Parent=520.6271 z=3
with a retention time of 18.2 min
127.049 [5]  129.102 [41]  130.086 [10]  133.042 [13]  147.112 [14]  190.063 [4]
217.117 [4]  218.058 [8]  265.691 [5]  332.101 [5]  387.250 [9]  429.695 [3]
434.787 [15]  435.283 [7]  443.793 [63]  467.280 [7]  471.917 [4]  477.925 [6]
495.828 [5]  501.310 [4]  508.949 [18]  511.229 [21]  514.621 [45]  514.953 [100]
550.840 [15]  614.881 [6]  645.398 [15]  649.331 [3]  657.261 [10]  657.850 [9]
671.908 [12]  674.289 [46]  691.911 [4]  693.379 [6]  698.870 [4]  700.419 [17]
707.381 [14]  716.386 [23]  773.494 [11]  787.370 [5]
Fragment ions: 147.11 -> y1; 265.69 -> y4++; 645.40 -> y5; 773.49 -> y6; 387.25 -> y6++; 443.79 -> y7++; 501.31 -> y8++; 550.84 -> y9++; 614.88 -> y10++; 671.91 -> y11++; 700.42 -> y12++; 467.28 -> y12+++; 218.06 -> b2; 332.10 -> b3; 674.29 -> b6; 787.37 -> b7; 657.85 -> b11++; 707.38 -> b12++; 129.10 -> y1-H2O; 130.09 -> y1-NH3; 434.79 -> y7-H2O++; 435.28 -> y7-NH3++; 691.91 -> y12-NH3++; 657.26 -> b6-NH3; 649.33 -> b11-NH3++; 698.87 -> b12-NH3++; 133.04 -> a1; 190.06 -> a2; 514.62 -> prec-H2O+++; 514.95 -> prec-NH3+++
Hits: {"C(+57.02)GNKVDIKDRKVK": 0.99}
Modifications: carbamidomethylation on C1
Formula: C65H118N22O20S
Error: -1.2 ppm
Intensity explained: 85%
From protein: GTP-binding nuclear protein Ran (RAN, P62826)
Position in protein: 120-132

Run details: Sampled organism(s): Homo sapiens. Fragmentation mode: HCD.